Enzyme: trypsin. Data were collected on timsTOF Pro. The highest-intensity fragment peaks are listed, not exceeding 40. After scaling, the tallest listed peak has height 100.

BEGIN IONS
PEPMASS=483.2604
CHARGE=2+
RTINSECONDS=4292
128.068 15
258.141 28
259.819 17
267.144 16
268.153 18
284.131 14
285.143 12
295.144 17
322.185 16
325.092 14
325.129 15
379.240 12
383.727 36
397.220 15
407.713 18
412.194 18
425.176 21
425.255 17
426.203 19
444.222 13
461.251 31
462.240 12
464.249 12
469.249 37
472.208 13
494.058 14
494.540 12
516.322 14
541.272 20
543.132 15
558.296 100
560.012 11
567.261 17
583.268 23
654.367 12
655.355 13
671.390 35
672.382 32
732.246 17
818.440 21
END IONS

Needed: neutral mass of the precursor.
964.506 Da, obtained as 2 × (m/z − 1.00728).

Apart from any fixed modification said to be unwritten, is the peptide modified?
No modifications to list.

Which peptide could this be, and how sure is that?
FFLPWQK
Estimated probability: 90%

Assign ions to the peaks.
y(2)-17 at 258.141, b(2) at 295.144, internal-LPW at 397.220, internal-PWQ at 412.194, y(3)-17 at 444.222, y(3) at 461.251, y(4)-17 at 541.272, y(4) at 558.296, y(5)-17 at 654.367, y(5) at 671.390, y(6) at 818.440

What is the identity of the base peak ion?
That peak, m/z 558.296, is y(4): the last 4 residues (PWQK), charge 1+.